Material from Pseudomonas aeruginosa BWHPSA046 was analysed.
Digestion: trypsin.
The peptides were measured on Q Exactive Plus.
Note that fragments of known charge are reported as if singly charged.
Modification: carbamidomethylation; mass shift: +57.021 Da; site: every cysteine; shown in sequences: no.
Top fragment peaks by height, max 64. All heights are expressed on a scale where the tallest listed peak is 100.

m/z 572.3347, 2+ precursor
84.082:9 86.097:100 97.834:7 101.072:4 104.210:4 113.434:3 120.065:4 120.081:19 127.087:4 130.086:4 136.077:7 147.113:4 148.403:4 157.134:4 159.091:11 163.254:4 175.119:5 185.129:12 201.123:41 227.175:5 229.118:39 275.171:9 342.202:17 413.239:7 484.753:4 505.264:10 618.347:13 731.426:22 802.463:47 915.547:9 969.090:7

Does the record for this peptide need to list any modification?
No, none to report.

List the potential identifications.
DLIALLTEQK
Chance of being right: 0.99

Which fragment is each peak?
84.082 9 K-NH3 immonium
86.097 100 L/I immonium
97.834 7 none
101.072 4 Q immonium
104.210 4 none
113.434 3 none
120.065 4 none
120.081 19 none
127.087 4 none
130.086 4 y1-NH3
136.077 7 none
147.113 4 y1
148.403 4 none
157.134 4 int. IA-CO
159.091 11 none
163.254 4 none
175.119 5 none
185.129 12 int. IA
201.123 41 a2
227.175 5 int. LI
229.118 39 b2
275.171 9 y2
342.202 17 b3
413.239 7 b4
484.753 4 none
505.264 10 y4
618.347 13 y5
731.426 22 y6
802.463 47 y7
915.547 9 y8
969.090 7 none

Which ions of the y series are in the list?
y1, y2, y4, y5, y6, y7 and y8.

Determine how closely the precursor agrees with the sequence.
Calculated m/z: 572.3346; error: +0.1 ppm.

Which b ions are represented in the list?
b2, b3 and b4.